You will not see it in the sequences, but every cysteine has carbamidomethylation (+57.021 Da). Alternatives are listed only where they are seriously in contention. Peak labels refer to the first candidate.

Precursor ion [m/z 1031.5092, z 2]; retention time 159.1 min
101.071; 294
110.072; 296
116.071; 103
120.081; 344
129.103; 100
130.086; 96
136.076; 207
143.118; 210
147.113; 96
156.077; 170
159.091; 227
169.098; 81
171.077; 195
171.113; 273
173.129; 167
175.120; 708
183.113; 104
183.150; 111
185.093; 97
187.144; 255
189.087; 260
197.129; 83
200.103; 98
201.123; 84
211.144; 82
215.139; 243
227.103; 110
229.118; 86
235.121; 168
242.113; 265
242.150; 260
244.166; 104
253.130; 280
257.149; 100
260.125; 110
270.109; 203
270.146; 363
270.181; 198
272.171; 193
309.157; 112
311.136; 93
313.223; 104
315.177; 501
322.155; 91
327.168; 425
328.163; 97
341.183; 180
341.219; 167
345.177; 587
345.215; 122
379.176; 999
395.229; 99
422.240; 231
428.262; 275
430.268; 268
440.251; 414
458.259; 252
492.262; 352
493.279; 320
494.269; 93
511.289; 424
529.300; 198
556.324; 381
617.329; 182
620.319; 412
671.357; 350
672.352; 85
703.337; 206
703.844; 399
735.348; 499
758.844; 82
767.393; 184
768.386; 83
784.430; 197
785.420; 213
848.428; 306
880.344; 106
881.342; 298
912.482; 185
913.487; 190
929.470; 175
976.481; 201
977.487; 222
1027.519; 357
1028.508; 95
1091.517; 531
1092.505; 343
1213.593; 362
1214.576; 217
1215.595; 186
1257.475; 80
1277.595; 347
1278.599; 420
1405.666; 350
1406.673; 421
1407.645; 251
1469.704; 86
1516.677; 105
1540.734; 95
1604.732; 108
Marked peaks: [(175.120, "y1"), (322.155, "y2"), (379.176, "y3"), (492.262, "y4"), (620.319, "y5"), (735.348, "y6"), (848.428, "y7"), (976.481, "y8"), (1091.517, "y9"), (1277.595, "y10"), (1405.666, "y11"), (703.337, "y11(2+)"), (1604.732, "y13"), (189.087, "b2"), (345.177, "b4"), (458.259, "b5"), (529.300, "b6"), (785.420, "b8"), (1214.576, "b11"), (315.177, "y3-64"), (428.262, "y4-64"), (556.324, "y5-64"), (784.430, "y7-64"), (1027.519, "y9-64"), (1213.593, "y10-64"), (1516.677, "y12-17"), (758.844, "y12-17(2+)"), (171.077, "b2-18"), (270.146, "b3-18"), (327.168, "b4-18"), (440.251, "b5-18"), (511.289, "b6-18"), (767.393, "b8-18"), (768.386, "b8-17"), (430.268, "a5"), (143.118, "int(GL-28)"), (171.113, "int(GL)"), (173.129, "int(TV-28)"), (183.113, "int(TV-18)"), (200.103, "int(AQ)"), (201.123, "int(TV)"), (229.118, "int(LD)"), (242.150, "int(QL)"), (270.181, "int(VGL)"), (328.163, "int(AQQ)"), (341.219, "int(VGLA)"), (101.071, "Imm-Q"), (159.091, "Imm-W"), (977.487, "y8 M+1"), (1278.599, "y10 M+1"), (1406.673, "y11 M+1")]
ID: STVGLAQQWDQLDQLGM[Oxidation]R (secure)
Chemical formula: C87H140N26O30S | Calculated mass: 2060.9949 Da | Intensity explained: 64% | Bond coverage: 15 of 17 | Organism: Homo sapiens | Neutral mass: 2061.004 Da

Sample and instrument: Species of origin: Homo sapiens. Conditions of this sample: method: Q Exactive, LC-MS/MS. Which fragmentation method? HCD.